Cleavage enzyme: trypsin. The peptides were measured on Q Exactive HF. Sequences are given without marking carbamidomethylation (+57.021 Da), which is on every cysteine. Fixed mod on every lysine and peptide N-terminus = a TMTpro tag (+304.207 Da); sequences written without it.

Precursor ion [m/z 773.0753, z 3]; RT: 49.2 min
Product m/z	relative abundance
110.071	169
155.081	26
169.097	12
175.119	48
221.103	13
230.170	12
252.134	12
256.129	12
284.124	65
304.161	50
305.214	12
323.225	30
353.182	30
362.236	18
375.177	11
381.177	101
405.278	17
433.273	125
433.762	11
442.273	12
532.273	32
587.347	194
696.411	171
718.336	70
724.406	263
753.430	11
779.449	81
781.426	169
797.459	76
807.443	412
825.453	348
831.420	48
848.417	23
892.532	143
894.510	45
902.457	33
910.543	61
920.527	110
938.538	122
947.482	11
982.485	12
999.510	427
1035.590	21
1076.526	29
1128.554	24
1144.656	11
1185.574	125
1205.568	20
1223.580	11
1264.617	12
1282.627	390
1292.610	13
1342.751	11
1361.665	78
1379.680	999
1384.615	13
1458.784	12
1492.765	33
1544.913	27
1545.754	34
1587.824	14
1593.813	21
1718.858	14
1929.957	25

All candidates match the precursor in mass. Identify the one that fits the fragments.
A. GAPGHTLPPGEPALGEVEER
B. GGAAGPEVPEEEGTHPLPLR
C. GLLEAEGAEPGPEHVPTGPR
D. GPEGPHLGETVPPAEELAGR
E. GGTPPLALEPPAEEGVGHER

A: GAPGHTLPPGEPALGEVEER. A count of matched b and y ions gives 20 for A, 2 for B, 2 for C, 2 for D and 3 for E.

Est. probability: 99%
Ion assignments: [(1379.680, "y13"), (999.510, "y9"), (807.443, "b6-H2O"), (1282.627, "y12"), (825.453, "b6"), (724.406, "b5"), (587.347, "b4"), (696.411, "a5"), (110.071, "immonium H"), (1185.574, "y11"), (433.273, "b2"), (938.538, "b7"), (920.527, "b7-H2O"), (381.177, "internal PPGE"), (1361.665, "y13-H2O"), (797.459, "a6"), (718.336, "y6"), (284.124, "internal PGE"), (910.543, "a7"), (304.161, "y2"), (831.420, "y7"), (175.119, "y1"), (1492.765, "y14"), (902.457, "y8"), (532.273, "y4"), (155.081, "internal PG"), (1128.554, "y10"), (1035.590, "b8"), (1593.813, "y15"), (362.236, "b1"), (405.278, "a2"), (169.097, "internal AP"), (982.485, "y9-NH3"), (252.134, "internal PPG"), (305.214, "intact tag"), (1264.617, "y12-H2O")]